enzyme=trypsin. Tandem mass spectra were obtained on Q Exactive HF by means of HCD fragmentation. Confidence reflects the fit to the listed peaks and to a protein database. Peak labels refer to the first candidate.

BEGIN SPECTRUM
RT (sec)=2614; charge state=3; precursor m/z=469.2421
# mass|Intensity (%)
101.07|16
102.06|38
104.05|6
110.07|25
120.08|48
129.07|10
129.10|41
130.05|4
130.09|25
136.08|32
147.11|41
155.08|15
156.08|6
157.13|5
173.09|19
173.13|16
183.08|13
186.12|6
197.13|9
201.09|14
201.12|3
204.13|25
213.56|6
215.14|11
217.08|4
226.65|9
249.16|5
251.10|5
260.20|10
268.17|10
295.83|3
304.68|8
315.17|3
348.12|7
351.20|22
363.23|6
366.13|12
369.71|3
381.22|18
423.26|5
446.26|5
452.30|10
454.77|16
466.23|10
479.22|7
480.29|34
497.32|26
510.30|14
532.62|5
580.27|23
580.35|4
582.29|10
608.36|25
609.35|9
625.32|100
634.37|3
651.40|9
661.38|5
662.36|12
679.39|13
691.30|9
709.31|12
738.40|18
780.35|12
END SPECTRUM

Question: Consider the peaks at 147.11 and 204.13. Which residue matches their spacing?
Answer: Measured gap 57.02 versus residue mass 57.02: a match to glycine (G).

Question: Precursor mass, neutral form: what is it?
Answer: By the relation M = (m/z − 1.00728) × 3, M is 1404.704 Da.

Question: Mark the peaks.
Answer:
147.11: y(1)
204.13: y(2)
351.20: y(3)
466.23: y(4)
580.27: y(5)
709.31: y(6)
780.35: y(7)
582.29: y(10)++
129.10: y(1)-H2O
130.09: y(1)-NH3
186.12: y(2)-H2O
691.30: y(6)-H2O
381.22: b(3)-H2O
480.29: b(4)-H2O
608.36: b(5)-H2O
304.68: b(5)-H2O++
679.39: b(6)-H2O
102.06: a(1)
215.14: a(2)
173.09: int. AE-CO
183.08: int. AE-H2O
201.09: int. AE
497.32: int. IRVQ
101.07: imm. Q
120.08: imm. F

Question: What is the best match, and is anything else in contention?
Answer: EIRVQAENDFGK
Probability correct: 0.99

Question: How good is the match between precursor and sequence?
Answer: Calculation gives m/z 469.2405, hence an error of +3.4 ppm.